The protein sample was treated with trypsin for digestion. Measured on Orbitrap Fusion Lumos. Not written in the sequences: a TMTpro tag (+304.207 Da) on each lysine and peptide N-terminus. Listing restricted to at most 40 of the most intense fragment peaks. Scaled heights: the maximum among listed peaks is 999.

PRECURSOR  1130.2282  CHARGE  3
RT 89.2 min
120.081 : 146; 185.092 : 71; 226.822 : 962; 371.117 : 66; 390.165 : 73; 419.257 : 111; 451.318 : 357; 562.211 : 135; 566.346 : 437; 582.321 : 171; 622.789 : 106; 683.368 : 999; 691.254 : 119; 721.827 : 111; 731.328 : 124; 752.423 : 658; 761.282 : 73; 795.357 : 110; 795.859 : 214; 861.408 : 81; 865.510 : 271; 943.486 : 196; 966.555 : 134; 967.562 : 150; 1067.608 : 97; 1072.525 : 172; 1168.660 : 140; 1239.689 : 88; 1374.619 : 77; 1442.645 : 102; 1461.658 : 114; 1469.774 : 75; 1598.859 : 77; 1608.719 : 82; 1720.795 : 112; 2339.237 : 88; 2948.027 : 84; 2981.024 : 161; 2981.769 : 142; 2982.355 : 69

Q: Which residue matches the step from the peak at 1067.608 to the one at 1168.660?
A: The observed gap, 101.052, agrees with the residue mass of threonine (T), 101.048.

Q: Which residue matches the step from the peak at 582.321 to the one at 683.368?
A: That is a gap of 101.047, so it matches threonine (T) (residue mass 101.048).

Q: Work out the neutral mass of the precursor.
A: From (m/z − 1.00728) × 3 we get 3387.663 Da.

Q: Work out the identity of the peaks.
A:
mz,ion
451.318,y_1+
566.346,y_2+
752.423,y_3+
865.510,y_4+
966.555,y_5+
1067.608,y_6+
1168.660,y_7+
1239.689,y_8+
1469.774,y_10+
419.257,b_1+
582.321,b_2+
683.368,b_3+
943.486,b_5+
1072.525,b_6+
1720.795,b_12+
1442.645,b_10-H2O+
390.165,internal PYE
562.211,internal PYEGD
691.254,internal PYEGDE
120.081,immonium F
967.562,y_5+ isotope

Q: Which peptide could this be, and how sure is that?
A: NYTPYEGDESFLAGATEATTTLWDK
Conf.: firm
Also possible: none in contention

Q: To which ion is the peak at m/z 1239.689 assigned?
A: At m/z 1239.689: y_8+, corresponding to the last 8 residues (ATTTLWDK), charge 1+.

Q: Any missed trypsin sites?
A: No.

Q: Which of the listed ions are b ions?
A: b1, b2, b3, b5, b6 and b12.

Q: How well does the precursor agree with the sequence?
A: The expected m/z is 1130.2287, making the error -0.5 ppm.